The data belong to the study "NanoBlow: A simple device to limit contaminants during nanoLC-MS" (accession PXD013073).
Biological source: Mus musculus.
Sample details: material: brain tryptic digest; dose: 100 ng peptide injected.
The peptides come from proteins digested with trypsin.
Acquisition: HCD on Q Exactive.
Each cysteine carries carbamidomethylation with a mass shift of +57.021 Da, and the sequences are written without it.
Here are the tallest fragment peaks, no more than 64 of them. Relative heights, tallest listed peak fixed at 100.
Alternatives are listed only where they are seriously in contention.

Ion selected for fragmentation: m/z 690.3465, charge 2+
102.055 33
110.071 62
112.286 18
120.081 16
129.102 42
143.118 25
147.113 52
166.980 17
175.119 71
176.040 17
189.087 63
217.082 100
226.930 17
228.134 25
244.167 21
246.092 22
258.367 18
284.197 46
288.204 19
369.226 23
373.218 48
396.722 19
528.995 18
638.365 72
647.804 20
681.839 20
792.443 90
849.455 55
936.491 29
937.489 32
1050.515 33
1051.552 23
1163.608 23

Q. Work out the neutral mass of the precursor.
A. Evaluating 2 × (m/z − 1.00728) gives 1378.678 Da.

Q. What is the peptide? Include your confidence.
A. SELNSGPGPPAPTR
Chance of being right: 90%
Other candidates: none in contention

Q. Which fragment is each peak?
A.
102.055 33 E immonium
110.071 62 ?
112.286 18 ?
120.081 16 ?
129.102 42 ?
143.118 25 ?
147.113 52 ?
166.980 17 ?
175.119 71 y1
176.040 17 ?
189.087 63 a2
217.082 100 b2
226.930 17 ?
228.134 25 internal-LN
244.167 21 ?
246.092 22 ?
258.367 18 ?
284.197 46 ?
288.204 19 ?
369.226 23 ?
373.218 48 y3
396.722 19 y8^2+
528.995 18 ?
638.365 72 y6
647.804 20 ?
681.839 20 parent-17^2+
792.443 90 y8
849.455 55 y9
936.491 29 y10
937.489 32 y10 isotope
1050.515 33 y11
1051.552 23 ?
1163.608 23 y12

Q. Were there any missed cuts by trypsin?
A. No site was missed.

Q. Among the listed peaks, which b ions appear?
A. b2.

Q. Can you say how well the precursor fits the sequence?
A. From the calculated m/z, 690.3493, an error of -4.1 ppm follows.